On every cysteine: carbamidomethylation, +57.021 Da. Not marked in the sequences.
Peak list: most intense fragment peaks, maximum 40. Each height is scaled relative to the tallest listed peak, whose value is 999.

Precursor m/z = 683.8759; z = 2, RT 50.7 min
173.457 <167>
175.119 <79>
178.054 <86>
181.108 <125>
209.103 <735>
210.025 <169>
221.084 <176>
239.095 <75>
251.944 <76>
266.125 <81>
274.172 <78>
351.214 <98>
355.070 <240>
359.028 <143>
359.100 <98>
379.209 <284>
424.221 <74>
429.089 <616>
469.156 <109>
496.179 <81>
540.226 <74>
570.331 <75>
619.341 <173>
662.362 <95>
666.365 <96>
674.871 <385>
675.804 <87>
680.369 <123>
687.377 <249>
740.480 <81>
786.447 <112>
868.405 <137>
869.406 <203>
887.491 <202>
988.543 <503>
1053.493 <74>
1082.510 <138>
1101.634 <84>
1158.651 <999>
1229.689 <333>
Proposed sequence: HAGITTVGEVINR (very strong)
Mods: none | Precursor error: +0.6 ppm | Matched intensity: 57% | Organism: Dehalococcoides mccartyi | Neutral mass: 1365.737 Da | Stretches of unproven order: G8-N12
Annotation: 175.119 is y1; 181.108 is a2; 209.103 is b2; 266.125 is b3; 351.214 is a4; 379.209 is b4; 662.362 is b7-H2O; 674.871 is parent-H2O(2+); 680.369 is b7; 687.377 is y6; 786.447 is y7; 887.491 is y8; 988.543 is y9; 1101.634 is y10; 1158.651 is y11; 1229.689 is y12

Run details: This one is from Dehalococcoides mccartyi CBDB1. Conditions of this sample: strain: CBDB1; material: cells; medium: carbonate-buffered synthetic medium with acetate, hydrogen and 1,2,3-trichlorobenzene. Digestion: trypsin.